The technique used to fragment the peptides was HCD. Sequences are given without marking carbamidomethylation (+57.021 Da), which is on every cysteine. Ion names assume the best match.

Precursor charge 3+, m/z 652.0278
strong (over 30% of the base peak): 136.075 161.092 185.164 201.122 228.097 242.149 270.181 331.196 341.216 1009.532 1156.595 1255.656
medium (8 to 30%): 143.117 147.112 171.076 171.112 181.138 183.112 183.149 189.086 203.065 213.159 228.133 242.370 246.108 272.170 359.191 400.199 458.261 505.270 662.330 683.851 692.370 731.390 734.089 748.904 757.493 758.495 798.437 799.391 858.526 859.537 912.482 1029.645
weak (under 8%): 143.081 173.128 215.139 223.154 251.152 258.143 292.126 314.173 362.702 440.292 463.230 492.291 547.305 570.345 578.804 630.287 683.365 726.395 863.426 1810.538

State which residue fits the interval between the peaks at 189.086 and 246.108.
Subtraction gives 57.022, which matches the residue mass of glycine (G) (57.021).

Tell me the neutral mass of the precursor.
The calculation (m/z − 1.00728) × 3 returns 1953.062 Da.

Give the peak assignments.
147.112 (y1) | 547.305 (y5) | 662.330 (y6) | 799.391 (y7) | 400.199 (y7^2) | 912.482 (y8) | 1009.532 (y9) | 505.270 (y9^2) | 1156.595 (y10) | 578.804 (y10^2) | 1255.656 (y11) | 692.370 (y12^2) | 748.904 (y13^2) | 798.437 (y14^2) | 189.086 (b2) | 246.108 (b3) | 359.191 (b4) | 458.261 (b5) | 683.365 (y12-H2O^2) | 683.851 (y12-NH3^2) | 171.076 (b2-H2O) | 228.097 (b3-H2O) | 161.092 (a2) | 331.196 (a4) | 143.117 (int. GI-CO) | 171.112 (int. GI) | 185.164 (int. IV-CO) | 203.065 (int. DS) | 213.159 (int. IV) | 228.133 (int. QV) | 242.149 (int. IQ) | 258.143 (int. SGI) | 270.181 (int. GIV) | 341.216 (int. VIQ) | 463.230 (int. PLHD)

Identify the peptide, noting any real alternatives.
TSGIVIQVFPLHDSEALK
P(correct): 0.99

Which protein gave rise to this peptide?
Anoctamin-10 (ANO10, Q9NW15), residues 163 to 180.

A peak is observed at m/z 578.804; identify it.
m/z 578.804 = y10^2; the last 10 residues (FPLHDSEALK), charge 2+.

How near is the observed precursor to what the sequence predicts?
The m/z calculates to 652.0263, so the error is +2.3 ppm.